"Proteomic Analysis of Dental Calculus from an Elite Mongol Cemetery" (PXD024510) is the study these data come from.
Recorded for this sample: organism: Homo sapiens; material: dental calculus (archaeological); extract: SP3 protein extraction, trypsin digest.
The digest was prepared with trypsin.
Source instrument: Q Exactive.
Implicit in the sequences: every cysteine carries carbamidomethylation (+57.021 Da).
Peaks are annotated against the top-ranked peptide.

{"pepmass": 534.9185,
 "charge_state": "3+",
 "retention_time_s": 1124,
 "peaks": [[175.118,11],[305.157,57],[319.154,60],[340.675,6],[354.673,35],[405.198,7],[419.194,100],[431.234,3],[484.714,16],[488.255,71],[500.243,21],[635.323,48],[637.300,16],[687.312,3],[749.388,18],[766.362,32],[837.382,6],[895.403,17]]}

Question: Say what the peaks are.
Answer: y1 at 175.118, y4 at 431.234, y5 at 488.255, y6 at 635.323, y7 at 766.362, y8 at 895.403, b4 at 500.243, b5 at 637.300, b5++ at 319.154, b6++ at 354.673, b7 at 837.382, b7++ at 419.194, b8++ at 484.714

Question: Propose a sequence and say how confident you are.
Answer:
- VREDHAEMFGAANR - 99%

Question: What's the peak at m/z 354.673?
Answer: Ion b6++ is the peak at m/z 354.673: the first 6 residues (VREDHA), charge 2+.

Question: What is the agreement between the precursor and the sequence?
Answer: Referenced to the computed m/z of 534.9196, the error is -2.0 ppm.

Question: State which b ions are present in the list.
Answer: b4, b5, b6, b7 and b8.

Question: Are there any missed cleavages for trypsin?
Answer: Missed cleavages: 1; C-terminal to R2.